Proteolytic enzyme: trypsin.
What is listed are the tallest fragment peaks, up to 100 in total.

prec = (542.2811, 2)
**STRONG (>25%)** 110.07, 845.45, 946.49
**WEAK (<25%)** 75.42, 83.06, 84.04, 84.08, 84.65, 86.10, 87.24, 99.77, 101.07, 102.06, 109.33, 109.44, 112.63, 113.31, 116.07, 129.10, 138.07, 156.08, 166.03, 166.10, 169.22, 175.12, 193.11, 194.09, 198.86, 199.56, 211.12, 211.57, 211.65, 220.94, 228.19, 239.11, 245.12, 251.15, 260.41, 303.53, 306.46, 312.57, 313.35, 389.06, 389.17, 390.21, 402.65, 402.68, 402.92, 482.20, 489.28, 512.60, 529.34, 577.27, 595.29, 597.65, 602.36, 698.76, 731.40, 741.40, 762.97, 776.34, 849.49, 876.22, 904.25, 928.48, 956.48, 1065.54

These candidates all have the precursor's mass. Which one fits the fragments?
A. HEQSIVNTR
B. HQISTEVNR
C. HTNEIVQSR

The answer is C, HTNEIVQSR.

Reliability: 0.99
Peak assignments: 84.04: imm E-H2O | 86.10: imm L/I | 101.07: imm Q | 102.06: imm E | 110.07: imm H | 175.12: y1 | 211.12: a2 | 239.11: b2 | 245.12: y2-NH3 | 390.21: y3 | 482.20: b4 | 489.28: y4 | 577.27: b5-H2O | 595.29: b5 | 602.36: y5 | 731.40: y6 | 845.45: y7 | 928.48: y8-H2O | 946.49: y8